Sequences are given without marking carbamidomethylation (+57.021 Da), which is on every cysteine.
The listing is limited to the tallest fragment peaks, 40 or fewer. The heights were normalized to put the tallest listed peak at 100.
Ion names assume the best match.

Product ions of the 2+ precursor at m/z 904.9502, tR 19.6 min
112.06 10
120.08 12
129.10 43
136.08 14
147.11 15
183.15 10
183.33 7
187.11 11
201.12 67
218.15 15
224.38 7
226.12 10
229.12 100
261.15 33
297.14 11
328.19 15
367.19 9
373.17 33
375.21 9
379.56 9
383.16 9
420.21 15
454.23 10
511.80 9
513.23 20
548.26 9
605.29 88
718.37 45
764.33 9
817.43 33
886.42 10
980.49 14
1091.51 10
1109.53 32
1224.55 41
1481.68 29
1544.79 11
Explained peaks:
147.11,y1
218.15,y2
420.21,y4
548.26,y5
605.29,y6
718.37,y7
817.43,y8
980.49,y9
1109.53,y10
1224.55,y11
1481.68,y14
229.12,b2
328.19,b3
1091.51,b10
129.10,y1-H2O
454.23,b5-H2O
201.12,a2
187.11,internal VS
373.17,internal SGLD
136.08,immonium Y
Candidate sequences:
#1 DIVSGLDEYVIGQSDAK (prob. 99%)
Formula: C78H125N19O30; Share of listed intensity explained: 77%; Bonds covered: 12 of 16; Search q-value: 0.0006; Organism: Dictyostelium discoideum

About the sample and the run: Species in the dataset: Dictyostelium discoideum and Salmonella enterica subsp. enterica serovar Typhimurium str. 14028S. Conditions of this sample: fraction: gel slice 4. Protein cleavage by trypsin. Instrument: Q Exactive; fragmentation: HCD.